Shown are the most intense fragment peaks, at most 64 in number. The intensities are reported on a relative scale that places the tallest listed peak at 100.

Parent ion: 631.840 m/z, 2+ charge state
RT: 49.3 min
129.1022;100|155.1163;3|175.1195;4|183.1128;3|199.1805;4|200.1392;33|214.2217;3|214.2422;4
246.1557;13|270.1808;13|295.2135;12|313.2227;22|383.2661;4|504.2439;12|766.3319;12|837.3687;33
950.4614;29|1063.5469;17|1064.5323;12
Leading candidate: AKIIAFDEEAR (99%)
Elemental formula: C56H91N15O18 | Calculated monoisotopic mass: 1261.6667 Da | Bonds covered: 7 of 10 | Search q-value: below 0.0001 | Stretches of unproven order: A1-K2, F6-D7
Fragment annotation: y1 at 175.1195, b2-NH3 at 183.1128, b2 at 200.1392, y2 at 246.1557, b3-H2O at 295.2135, b3 at 313.2227, y4 at 504.2439, y6 at 766.3319, y7 at 837.3687, y8 at 950.4614, y9 at 1063.5469

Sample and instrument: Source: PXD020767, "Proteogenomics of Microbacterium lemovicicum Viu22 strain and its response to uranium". The sample is from Microbacterium sp. LEw-1055. Proteins separated by SDS-PAGE, bands sliced and digested with trypsin; peptides analysed by nanoLC-MS/MS on a Q Exactive HF with a 180-min gradient. Sample details: strain: Viu22. enzyme=trypsin. What were the spectra measured on? Q Exactive HF.